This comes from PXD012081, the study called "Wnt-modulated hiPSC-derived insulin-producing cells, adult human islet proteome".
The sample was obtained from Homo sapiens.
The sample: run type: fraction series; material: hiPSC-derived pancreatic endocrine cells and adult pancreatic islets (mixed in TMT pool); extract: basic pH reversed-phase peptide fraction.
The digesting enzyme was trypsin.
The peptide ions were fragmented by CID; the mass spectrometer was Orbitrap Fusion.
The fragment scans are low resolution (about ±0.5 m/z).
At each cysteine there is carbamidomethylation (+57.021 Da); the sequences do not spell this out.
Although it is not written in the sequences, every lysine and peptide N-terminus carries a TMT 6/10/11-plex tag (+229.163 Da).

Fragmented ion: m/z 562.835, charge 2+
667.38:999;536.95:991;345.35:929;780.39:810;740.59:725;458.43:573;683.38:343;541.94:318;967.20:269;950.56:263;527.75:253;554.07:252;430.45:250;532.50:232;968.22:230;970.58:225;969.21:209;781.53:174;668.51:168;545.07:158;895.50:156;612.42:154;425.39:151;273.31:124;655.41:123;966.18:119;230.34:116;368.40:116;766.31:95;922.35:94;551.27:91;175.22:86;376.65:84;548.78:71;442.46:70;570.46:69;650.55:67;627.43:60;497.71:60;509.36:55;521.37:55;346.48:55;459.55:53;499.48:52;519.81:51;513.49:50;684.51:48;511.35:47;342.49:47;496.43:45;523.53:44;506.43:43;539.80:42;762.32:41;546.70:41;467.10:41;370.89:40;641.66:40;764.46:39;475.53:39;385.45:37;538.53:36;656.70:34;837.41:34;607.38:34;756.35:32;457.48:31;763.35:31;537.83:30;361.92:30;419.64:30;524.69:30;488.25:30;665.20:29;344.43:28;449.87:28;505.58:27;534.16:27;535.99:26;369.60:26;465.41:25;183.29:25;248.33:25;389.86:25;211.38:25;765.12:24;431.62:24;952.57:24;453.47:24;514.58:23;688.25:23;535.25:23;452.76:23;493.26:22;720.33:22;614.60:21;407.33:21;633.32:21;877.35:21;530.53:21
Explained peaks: 175.22 (y1); 513.49 (y5); 570.46 (y6); 667.38 (y7); 780.39 (y8); 345.35 (b1); 458.43 (b2); 612.42 (b4); 683.38 (b5); 740.59 (b6); 837.41 (b7); 950.56 (b8); 368.40 (y3-NH3); 430.45 (a2); 655.41 (a5); 554.07 (prec-H2O 2+); 459.55 (b2 13C); 668.51 (y7 13C); 684.51 (b5 13C); 781.53 (y8 13C)
Best match: DLPGAGPLR
Confidence: very high, 99%
Close rivals: none found
Modified residues: only the fixed ones
Chemical formula: C47[13C]4H86N13[15N]O14
Bonds covered: 8 of 8
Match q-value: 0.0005
Protein: ATP-binding cassette sub-family B member 6 (ABCB6, Q9NP58)
Observed mass: 1123.655 Da
Residues whose order the peaks leave open: none